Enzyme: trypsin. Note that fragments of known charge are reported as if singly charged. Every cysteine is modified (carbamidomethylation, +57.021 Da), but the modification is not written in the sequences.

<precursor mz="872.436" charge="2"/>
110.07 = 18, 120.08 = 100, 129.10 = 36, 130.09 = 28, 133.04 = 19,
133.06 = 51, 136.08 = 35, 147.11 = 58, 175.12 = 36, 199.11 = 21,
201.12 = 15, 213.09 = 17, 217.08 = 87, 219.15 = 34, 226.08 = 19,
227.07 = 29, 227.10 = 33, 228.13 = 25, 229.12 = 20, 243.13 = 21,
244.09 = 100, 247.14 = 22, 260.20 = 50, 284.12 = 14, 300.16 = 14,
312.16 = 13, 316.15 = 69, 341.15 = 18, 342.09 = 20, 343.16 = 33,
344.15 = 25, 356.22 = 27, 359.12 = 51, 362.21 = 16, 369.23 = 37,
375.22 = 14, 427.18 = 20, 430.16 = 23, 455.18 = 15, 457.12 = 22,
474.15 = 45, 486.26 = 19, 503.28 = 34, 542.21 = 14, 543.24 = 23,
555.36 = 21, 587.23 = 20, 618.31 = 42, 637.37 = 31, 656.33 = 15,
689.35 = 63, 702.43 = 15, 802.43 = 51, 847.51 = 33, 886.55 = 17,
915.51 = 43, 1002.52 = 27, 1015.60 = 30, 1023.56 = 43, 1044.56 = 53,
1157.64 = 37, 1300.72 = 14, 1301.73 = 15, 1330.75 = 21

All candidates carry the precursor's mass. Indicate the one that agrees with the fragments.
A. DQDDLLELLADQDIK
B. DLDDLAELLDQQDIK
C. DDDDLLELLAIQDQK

A fits best. Matched b and y fragment ions: 14 for A, 6 for B and 1 for C.

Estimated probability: 0.99
Peak assignments: 129.10 is y1-H2O, 130.09 is y1-NH3, 147.11 is y1, 226.08 is b2-H2O, 227.07 is b2-NH3, 244.09 is b2, 260.20 is y2, 300.16 is int LAD, 342.09 is b3-NH3, 344.15 is int DDL, 356.22 is int LLE, 359.12 is b3, 375.22 is y3, 430.16 is int ADQD, 457.12 is b4-NH3, 474.15 is b4, 486.26 is y4-NH3, 503.28 is y4, 587.23 is b5, 618.31 is y5, 689.35 is y6, 802.43 is y7, 915.51 is y8, 1044.56 is y9, 1157.64 is y10